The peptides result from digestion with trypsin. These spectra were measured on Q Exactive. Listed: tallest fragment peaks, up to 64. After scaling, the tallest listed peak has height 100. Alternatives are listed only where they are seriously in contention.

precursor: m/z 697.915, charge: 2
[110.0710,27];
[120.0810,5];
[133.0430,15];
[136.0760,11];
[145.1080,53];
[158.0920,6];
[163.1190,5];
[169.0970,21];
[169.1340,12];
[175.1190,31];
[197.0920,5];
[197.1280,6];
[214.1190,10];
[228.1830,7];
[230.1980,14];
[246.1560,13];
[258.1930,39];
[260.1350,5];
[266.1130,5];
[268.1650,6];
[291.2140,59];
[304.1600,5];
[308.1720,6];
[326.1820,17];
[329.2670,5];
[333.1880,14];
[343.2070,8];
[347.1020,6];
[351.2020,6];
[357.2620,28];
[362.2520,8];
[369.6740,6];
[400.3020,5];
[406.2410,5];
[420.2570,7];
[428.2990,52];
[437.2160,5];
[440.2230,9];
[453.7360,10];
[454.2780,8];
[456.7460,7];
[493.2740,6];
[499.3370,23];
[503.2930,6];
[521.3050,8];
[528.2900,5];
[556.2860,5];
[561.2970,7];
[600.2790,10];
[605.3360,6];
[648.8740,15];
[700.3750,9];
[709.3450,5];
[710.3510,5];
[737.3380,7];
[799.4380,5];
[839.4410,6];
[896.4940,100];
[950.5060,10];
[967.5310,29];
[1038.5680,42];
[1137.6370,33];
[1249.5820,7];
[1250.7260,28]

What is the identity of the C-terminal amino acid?
Arginine, written R.

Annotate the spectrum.
145.1080 whole tag, 158.0920 y1-NH3, 169.0970 int. AP, 169.1340 int. PV-CO, 175.1190 y1, 197.1280 int. PV, 230.1980 a1, 246.1560 y2, 258.1930 b1, 268.1650 int. APV, 326.1820 y3-NH3, 329.2670 a2, 343.2070 y3, 357.2620 b2, 400.3020 a3, 428.2990 b3, 440.2230 y4-NH3, 499.3370 b4, 528.2900 y5, 700.3750 y7, 799.4380 y8, 896.4940 y9, 950.5060 y10-NH3, 967.5310 y10, 1038.5680 y11, 1137.6370 y12

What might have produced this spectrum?
[iTRAQ4plex]-LVAAPVATANPAR
Confidence in the match: 0.99

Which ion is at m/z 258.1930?
For m/z 258.1930, the assignment is b1: the first residue (L), charge 1+.

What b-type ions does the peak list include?
b1, b2, b3 and b4.

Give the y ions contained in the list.
y1, y2, y3, y5, y7, y8, y9, y10, y11 and y12.